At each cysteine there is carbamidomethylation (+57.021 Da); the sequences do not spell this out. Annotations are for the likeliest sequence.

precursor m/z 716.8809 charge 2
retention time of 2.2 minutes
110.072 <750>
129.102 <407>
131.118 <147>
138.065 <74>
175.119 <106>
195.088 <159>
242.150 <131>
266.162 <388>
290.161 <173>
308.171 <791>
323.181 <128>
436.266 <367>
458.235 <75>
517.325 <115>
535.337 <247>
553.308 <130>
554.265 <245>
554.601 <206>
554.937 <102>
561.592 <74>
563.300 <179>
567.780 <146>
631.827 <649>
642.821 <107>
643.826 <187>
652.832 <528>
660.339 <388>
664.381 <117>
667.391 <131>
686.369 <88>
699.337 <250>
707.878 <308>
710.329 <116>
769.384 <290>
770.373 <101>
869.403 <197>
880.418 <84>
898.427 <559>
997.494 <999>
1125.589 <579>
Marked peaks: y(4) 553.308, y(6) +SE 769.384, y(7) +E 898.427, y(8) +V 997.494, y(9) +K 1125.589, y(9)++ 563.300, y(10)++ +H 631.827, y(11)++ +G 660.339, b(3) +IGH 308.171, b(4) +K 436.266, b(5) +V 535.337, b(6) +E 664.381, b(11)++ 643.826, y(1)-H2O 129.102, y(7)-H2O 880.418, b(3)-H2O 290.161, b(5)-H2O 517.325, precursor-H2O++ 707.878, internal GH 195.088, internal HK 266.162, internal GHK 323.181, imm. H 110.072
Best candidate: IGHKVESESYRK
Posterior probability: 0.99
Formula: C62H101N19O20; Theoretical neutral mass: 1431.7470 Da; Share of listed intensity explained: 74%; Bond coverage: 8 of 11; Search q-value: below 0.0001; Protein's organism: Homo sapiens; Neutral mass: 1431.747 Da

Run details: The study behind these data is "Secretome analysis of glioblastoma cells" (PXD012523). The material is from Homo sapiens. Digestion protease: trypsin. Run on Q Exactive, fragmented with HCD.